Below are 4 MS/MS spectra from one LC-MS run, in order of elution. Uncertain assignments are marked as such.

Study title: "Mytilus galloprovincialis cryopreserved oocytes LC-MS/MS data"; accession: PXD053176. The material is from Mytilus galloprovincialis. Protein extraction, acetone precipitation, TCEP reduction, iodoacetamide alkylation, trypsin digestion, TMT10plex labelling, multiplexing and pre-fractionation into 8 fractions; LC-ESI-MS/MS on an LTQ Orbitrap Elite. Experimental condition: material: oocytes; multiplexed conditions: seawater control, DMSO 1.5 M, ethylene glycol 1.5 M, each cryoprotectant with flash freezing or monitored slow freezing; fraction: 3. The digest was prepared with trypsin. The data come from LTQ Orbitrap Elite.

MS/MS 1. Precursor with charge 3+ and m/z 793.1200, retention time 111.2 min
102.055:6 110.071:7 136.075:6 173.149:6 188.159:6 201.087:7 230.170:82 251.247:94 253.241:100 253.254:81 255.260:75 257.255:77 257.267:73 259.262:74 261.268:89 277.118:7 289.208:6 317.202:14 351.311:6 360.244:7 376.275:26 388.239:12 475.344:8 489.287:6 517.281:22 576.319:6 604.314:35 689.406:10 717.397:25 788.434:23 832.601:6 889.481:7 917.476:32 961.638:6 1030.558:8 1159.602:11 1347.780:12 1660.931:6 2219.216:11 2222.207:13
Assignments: -
Likeliest peptide: unidentified
Precursor neutral mass: 2376.338 Da

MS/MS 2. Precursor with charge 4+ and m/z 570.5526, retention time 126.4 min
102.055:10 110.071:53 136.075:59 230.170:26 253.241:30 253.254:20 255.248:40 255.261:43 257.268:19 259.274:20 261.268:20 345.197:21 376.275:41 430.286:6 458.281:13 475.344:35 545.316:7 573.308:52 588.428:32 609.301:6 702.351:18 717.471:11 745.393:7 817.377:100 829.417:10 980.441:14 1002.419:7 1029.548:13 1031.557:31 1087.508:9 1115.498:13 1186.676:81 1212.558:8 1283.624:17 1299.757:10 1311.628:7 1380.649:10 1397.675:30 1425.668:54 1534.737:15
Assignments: -
Likeliest peptide: no reliable match
Precursor neutral mass: 2278.181 Da

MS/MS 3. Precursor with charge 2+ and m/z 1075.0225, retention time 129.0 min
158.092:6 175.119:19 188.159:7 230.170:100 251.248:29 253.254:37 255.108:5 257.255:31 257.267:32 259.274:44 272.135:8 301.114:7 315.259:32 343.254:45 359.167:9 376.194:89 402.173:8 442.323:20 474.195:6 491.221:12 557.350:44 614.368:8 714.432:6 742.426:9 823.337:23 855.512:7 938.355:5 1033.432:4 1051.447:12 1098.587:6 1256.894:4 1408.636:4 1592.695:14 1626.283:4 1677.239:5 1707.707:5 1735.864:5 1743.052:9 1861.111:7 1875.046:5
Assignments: 175.12 = y1+ +R | 376.19 = y3+ +SN | 491.22 = y4+ +N(+0.98) | 823.34 = y7+ +MNS | 938.36 = y8+ +D | 1051.45 = y9+ +I | 1592.70 = y14+ | 343.25 = b1+ +(+229.16)-I | 442.32 = b2+ +V | 557.35 = b3+ +N(+0.98) | 614.37 = b4+ +G | 742.43 = b5+ +Q | 855.51 = b6+ +L | 158.09 = y1-NH3+ | 272.14 = y2-NH3+ | 359.17 = y3-NH3+ | 474.20 = y4-NH3+ | 1033.43 = y9-H2O+ | 315.26 = a1+ | 714.43 = a5+ | 301.11 = internal N(+0.98)GQ | 230.17 = cleaved tag
Likeliest peptide: (+229.16)-IVN(+0.98)GQLQDIDMNSN(+0.98)SNR (near certain, 99%)
Calculated mass: 2148.0320 Da
Precursor mass error: -0.7 ppm
Species: Mytilus galloprovincialis
Precursor neutral mass: 2148.030 Da
Order taken from the database: Q7-D8, M11-S13, S15-N16

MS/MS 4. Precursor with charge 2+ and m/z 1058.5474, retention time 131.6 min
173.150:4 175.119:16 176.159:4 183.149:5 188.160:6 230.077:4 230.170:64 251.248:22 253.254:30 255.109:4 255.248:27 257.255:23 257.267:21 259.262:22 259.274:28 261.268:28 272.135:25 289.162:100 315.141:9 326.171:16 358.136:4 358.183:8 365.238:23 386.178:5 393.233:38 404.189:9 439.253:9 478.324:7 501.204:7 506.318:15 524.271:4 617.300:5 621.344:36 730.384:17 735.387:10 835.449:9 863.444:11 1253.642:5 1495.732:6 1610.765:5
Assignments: 175.12 = y1+ +R | 289.16 = y2+ +N | 404.19 = y3+ +N(+0.98) | 617.30 = y5+ +VN | 730.38 = y6+ +I | 1253.64 = y11+ | 1610.77 = y14+ +N(+0.98)NQ | 393.23 = b1+ +(+229.16)-Y | 506.32 = b2+ +I | 621.34 = b3+ +N(+0.98) | 735.39 = b4+ +N | 863.44 = b5+ +Q | 272.14 = y2-NH3+ | 386.18 = y3-H2O+ | 501.20 = y4-NH3+ | 365.24 = a1+ | 478.32 = a2+ | 835.45 = a5+ | 230.08 = internal N(+0.98)N | 326.17 = internal PID | 358.14 = internal N(+0.98)NQ | 439.25 = internal PIDI | 524.27 = internal PTPID | 230.17 = cleaved tag
Likeliest peptide: (+229.16)-YIN(+0.98)NQPTPIDIVNN(+0.98)NR (near certain, 98%)
Calculated mass: 2115.0799 Da
Precursor mass error: +0.1 ppm
Species: Mytilus galloprovincialis
Precursor neutral mass: 2115.080 Da
Order taken from the database: P6-D10, V12-N13